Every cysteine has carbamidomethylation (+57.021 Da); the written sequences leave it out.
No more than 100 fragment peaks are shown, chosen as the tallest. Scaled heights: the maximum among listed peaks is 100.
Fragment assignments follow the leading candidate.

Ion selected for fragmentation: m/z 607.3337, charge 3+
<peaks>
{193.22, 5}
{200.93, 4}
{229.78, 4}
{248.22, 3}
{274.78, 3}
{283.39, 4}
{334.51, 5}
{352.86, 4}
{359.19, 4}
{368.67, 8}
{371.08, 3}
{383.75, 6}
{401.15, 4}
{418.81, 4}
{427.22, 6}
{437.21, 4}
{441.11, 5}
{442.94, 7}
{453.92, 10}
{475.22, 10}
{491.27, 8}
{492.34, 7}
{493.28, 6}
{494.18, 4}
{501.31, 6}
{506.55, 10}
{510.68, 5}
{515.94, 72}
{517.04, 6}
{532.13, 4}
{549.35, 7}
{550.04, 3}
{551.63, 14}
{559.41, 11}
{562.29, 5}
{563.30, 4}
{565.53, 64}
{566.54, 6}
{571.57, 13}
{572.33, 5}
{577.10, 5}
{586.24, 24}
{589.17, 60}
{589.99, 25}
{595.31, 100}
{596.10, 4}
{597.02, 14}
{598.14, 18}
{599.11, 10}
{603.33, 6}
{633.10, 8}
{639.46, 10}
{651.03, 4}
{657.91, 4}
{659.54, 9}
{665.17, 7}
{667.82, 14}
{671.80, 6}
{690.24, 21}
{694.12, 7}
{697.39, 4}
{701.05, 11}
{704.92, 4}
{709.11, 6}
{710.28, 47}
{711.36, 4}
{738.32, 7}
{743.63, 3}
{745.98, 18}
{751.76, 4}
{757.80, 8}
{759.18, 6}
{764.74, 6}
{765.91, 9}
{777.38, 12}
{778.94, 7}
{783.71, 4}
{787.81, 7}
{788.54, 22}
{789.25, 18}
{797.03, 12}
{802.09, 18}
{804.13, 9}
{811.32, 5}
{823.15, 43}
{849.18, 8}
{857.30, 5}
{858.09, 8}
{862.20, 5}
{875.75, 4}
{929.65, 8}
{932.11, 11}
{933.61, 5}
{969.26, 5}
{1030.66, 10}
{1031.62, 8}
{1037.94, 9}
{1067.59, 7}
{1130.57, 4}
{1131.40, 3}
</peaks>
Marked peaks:
y3	401.15
y5	603.33
y6	690.24
y7	789.25
y14++	797.03
b8	932.11
b9++	515.94
b10++	565.53
b12++	659.54
b13++	710.28
b15++	823.15
y5-NH3	586.24
b4-H2O	453.92
Sequence: VKDEPYEAVVSTTLLR (prob. 95%)
PTMs: none
Calculated monoisotopic mass: 1818.9727 Da
Precursor error: +3.6 ppm
Bonds covered: 8 of 15
Species: Trichococcus patagoniensis
Neutral mass: 1818.979 Da

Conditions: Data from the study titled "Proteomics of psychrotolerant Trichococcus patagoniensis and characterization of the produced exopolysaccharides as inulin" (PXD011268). The sample comes from Trichococcus patagoniensis. Sample details: strain: DSM 18806T; material: cells; treatment: growth at 0 °C; extract: French press lysate, in-gel tryptic digest; fraction: gel slice c. Proteins were subjected to digestion with trypsin. Instrument: LTQ Orbitrap, CID. Fragment tolerance: 0.5 m/z.